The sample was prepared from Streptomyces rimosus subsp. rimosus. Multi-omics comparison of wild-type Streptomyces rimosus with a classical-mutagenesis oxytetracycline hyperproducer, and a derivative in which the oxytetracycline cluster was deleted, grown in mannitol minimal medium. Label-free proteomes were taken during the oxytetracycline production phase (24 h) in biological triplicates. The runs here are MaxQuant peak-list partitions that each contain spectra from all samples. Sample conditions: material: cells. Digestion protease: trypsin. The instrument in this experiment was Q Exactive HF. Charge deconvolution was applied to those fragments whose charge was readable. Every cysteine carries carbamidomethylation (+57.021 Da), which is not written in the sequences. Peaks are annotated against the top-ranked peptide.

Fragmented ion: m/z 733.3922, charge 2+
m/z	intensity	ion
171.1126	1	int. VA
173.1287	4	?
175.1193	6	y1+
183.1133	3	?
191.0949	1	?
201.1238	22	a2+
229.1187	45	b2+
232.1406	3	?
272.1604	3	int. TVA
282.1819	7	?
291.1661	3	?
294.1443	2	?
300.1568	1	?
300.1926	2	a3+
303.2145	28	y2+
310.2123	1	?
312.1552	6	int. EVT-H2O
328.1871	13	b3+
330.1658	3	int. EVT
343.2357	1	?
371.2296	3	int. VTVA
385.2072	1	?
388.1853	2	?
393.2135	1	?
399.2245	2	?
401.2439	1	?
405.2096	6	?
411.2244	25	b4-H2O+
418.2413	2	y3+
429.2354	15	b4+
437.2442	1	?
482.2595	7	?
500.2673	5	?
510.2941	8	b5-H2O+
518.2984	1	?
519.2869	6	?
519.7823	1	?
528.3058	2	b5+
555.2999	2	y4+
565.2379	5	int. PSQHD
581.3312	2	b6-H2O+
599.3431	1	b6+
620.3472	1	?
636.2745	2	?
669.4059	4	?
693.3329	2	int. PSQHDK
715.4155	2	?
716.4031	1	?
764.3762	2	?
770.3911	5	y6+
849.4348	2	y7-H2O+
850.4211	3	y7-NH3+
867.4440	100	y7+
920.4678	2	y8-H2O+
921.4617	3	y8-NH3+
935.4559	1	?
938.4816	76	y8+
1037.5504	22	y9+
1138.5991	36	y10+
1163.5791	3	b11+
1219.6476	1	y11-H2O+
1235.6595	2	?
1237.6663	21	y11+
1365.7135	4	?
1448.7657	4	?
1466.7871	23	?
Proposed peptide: VEVTVAPSQHDKR
Estimated confidence: confident, 99%
Elemental formula: C62H104N20O21
Explained intensity: 81%
Bond coverage: 10 of 12
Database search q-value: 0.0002
From protein: Oxidoreductase (SRIMR7_22680, A0ABY3Z624)
Protein positions: 363-375
Protein's organism: Streptomyces rimosus
Stretches of unproven order: V1-E2, S8-Q9